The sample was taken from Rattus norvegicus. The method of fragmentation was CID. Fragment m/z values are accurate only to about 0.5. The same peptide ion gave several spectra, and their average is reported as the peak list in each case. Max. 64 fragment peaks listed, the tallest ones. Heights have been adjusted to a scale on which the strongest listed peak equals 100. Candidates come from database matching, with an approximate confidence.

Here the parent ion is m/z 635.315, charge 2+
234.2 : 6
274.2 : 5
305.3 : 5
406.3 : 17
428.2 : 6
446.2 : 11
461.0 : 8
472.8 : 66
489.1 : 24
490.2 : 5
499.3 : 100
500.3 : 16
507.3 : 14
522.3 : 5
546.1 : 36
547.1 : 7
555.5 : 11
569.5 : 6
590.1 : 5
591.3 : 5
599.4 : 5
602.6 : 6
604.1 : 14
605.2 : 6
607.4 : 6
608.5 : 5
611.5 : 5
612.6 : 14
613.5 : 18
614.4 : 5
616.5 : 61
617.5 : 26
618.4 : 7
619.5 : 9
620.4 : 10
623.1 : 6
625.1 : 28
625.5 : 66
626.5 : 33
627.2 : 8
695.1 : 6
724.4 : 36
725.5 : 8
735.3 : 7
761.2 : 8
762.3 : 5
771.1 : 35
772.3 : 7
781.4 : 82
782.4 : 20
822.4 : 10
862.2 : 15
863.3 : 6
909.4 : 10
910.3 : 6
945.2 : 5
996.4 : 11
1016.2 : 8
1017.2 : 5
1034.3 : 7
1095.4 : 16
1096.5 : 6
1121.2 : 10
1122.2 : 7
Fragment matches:
274.2,y2 +VR
499.3,y4 +PQ
627.2,y5 +Q
724.4,y6 +P
781.4,y7 +G
472.8,y8++ +Y
522.3,y9++ +V
489.1,b4
546.1,b5 +G
771.1,b7 +PQ
996.4,b9 +PQ
1095.4,b10 +V
625.1,b6-H2O
461.0,a4
490.2,b4 13C
500.3,y4 13C
547.1,b5 13C
725.5,y6 13C
782.4,y7 13C
1096.5,b10 13C
Candidates:
1. Q[Gln->pyro-Glu]DVYGPQPQVR - very strong
Formula: C56H84N16O18
Calculated mass: 1268.6150 Da
Bond coverage: 8 of 10